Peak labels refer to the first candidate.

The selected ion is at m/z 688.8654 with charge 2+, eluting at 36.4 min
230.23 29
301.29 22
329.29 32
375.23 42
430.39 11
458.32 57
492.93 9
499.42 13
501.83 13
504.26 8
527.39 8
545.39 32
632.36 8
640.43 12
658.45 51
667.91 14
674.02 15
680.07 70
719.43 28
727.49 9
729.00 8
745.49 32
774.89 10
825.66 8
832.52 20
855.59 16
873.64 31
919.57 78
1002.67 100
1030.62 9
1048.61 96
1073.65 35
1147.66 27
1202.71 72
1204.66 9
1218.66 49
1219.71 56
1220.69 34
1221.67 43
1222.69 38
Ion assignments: 375.23 = y3 +AER, 504.26 = y4 +E, 632.36 = y5 +Q, 719.43 = y6 +S, 832.52 = y7 +L, 919.57 = y8 +S, 1048.61 = y9 +E, 329.29 = b1 +(tmt)-V, 458.32 = b2 +E, 545.39 = b3 +S, 658.45 = b4 +L, 745.49 = b5 +S, 873.64 = b6 +Q, 1002.67 = b7 +E, 1073.65 = b8 +A, 1202.71 = b9 +E, 1030.62 = y9-H2O, 527.39 = b3-H2O, 640.43 = b4-H2O, 727.49 = b5-H2O, 855.59 = b6-H2O, 301.29 = a1, 430.39 = a2, 680.07 = precursor-H2O^2
Best hit: (tmt)-VESLSQEAER, probability 0.99
Modifications: a TMT 6/10/11-plex tag on the N-terminus
Theoretical neutral mass: 1375.7146 Da
Share of listed intensity explained: 70%
Bonds covered: 9 of 9
Taxon: Homo sapiens
Neutral mass: 1375.716 Da
Order not fixed by the main ion series: none

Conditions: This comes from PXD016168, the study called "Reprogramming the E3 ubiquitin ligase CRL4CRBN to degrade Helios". Material from Homo sapiens was analysed. Sample conditions: run type: fraction series; strain: Jurkat; material: cells; health: T-cell acute lymphoblastic leukemia cell line; time: 4 hours; tmt channels: vehicle (DMSO) x3, ALV1 1 µM, ALV2 1 µM; fraction: 18. The digesting enzyme was trypsin. These are CID spectra acquired on Orbitrap Fusion Lumos. Fragment masses are of low resolution, good to about 0.5 m/z.